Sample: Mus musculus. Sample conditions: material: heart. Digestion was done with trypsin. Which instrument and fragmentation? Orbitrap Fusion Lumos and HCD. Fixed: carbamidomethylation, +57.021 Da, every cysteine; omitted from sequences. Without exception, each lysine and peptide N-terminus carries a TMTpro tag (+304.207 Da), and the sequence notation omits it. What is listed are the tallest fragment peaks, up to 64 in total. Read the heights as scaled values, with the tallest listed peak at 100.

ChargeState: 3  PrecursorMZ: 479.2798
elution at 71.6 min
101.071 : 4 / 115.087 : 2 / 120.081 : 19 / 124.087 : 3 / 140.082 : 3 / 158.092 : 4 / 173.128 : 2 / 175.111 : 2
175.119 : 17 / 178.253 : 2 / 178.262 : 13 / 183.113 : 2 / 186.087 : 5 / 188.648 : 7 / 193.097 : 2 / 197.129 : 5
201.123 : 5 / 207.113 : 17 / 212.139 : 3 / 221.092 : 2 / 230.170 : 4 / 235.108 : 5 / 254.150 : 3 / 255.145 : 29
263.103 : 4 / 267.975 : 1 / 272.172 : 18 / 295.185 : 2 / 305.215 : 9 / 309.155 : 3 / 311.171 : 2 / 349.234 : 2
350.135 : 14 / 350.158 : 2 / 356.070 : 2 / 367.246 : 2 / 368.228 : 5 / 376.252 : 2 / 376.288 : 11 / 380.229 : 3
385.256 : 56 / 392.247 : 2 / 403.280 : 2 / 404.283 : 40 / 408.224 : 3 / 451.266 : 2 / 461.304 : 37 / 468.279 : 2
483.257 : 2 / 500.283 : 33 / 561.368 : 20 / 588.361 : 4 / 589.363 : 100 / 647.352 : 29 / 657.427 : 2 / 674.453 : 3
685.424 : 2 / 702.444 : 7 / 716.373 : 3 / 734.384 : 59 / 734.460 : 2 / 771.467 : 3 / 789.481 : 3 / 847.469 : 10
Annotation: 175.12 = y1 +R, 272.17 = y2 +P, 385.26 = y3 +L, 500.28 = y4 +D, 647.35 = y5 +F, 734.38 = y6 +S, 847.47 = y7 +I, 404.28 = b1 +V, 461.30 = b2 +G, 589.36 = b3 +Q, 702.44 = b4 +I, 789.48 = b5 +S, 158.09 = y1-NH3, 255.15 = y2-NH3, 367.25 = y3-H2O, 368.23 = y3-NH3, 483.26 = y4-NH3, 716.37 = y6-H2O, 685.42 = b4-NH3, 771.47 = b5-H2O, 376.29 = a1, 561.37 = a3, 674.45 = a4, 173.13 = int IS-CO, 183.11 = int IS-H2O, 186.09 = int GQ, 201.12 = int IS, 207.11 = int SF-CO, 235.11 = int SF, 263.10 = int FD, 350.14 = int SFD, 101.07 = imm(Q), 120.08 = imm(F), 305.22 = intact tag
Putative peptide: VGQISFDLPR [confident]
Formula: C59[13C]7H107N15[15N]2O18
Calculated monoisotopic mass: 1434.8156 Da
Mass error: +1.4 ppm
Explained intensity: 87%
Cleavages seen: 9 of 9
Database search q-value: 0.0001
Taxon: Mus musculus
Neutral mass: 1434.818 Da
Residues whose order the peaks leave open: none